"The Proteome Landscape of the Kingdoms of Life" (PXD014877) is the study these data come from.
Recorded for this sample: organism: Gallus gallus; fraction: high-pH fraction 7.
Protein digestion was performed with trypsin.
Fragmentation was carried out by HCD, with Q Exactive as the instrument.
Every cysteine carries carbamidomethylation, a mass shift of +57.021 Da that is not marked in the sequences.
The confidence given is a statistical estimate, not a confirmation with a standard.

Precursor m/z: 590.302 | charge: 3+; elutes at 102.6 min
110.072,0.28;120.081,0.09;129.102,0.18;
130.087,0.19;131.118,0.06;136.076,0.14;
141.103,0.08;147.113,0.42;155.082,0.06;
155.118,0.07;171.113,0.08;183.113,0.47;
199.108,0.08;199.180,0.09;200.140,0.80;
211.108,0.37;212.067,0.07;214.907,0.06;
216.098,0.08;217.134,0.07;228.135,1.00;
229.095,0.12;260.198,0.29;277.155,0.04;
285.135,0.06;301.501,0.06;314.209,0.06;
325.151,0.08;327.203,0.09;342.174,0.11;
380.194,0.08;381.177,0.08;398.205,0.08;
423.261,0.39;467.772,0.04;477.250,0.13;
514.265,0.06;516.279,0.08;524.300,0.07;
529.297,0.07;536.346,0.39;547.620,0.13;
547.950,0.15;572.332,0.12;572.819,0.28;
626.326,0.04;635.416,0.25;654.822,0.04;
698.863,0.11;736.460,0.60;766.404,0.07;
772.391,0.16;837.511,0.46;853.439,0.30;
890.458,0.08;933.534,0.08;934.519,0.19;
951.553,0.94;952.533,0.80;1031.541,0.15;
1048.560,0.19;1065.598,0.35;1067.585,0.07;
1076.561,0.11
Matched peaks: 147.113 = y_1 | 890.458 = y_9 | 514.265 = y_10²⁺ | 698.863 = y_14²⁺ | 772.391 = y_15²⁺ | 547.620 = y_16³⁺ | 129.102 = y_1-H2O | 130.087 = y_1-NH3 | 110.072 = immonium H | 120.081 = immonium F | 547.950 = y_16³⁺ 13C
Hits:
#1 AGPFANIAHGNSSVLADK	0.80
#2 another sequence or form	0.20